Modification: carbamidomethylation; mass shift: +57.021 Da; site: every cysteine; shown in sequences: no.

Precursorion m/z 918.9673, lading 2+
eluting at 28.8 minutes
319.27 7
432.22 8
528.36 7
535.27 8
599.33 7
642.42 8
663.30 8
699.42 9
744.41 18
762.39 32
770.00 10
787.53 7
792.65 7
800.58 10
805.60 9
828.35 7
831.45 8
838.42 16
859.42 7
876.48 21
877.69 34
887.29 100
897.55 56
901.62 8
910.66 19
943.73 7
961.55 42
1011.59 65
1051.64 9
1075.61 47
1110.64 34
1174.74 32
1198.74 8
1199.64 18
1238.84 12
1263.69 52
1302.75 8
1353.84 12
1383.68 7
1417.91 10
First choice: YAGQDKVNPTAM(+15.99)ILSGR (99%)
Mods: oxidation on M12
Calculated monoisotopic mass: 1835.9200 Da
Error: +0.0 ppm
Backbone bonds with an ion: 7 of 16
Explained peaks: 319.27 -> y3; 432.22 -> y4; 528.36 -> y5-NH3; 535.27 -> b5; 663.30 -> b6; 744.41 -> b7-H2O; 762.39 -> b7; 859.42 -> b8-NH3; 876.48 -> b8; 961.55 -> y9; 1075.61 -> y10; 1174.74 -> y11; 1302.75 -> y12; 1417.91 -> y13

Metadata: Experimental condition: run type: fraction series; organism: Candidatus Nanohaloarchaeum antarcticus with Halorubrum lacusprofundi (enrichment co-culture); material: cells (whole cell protein extract); extract: SDS-PAGE gel slice, in-gel trypsin digest; fraction: gel slice 52-95 kDa. The enzyme used for digestion was trypsin. Mass spectrometer used: Orbitrap Fusion Lumos. Fragment m/z values are accurate only to about 0.5.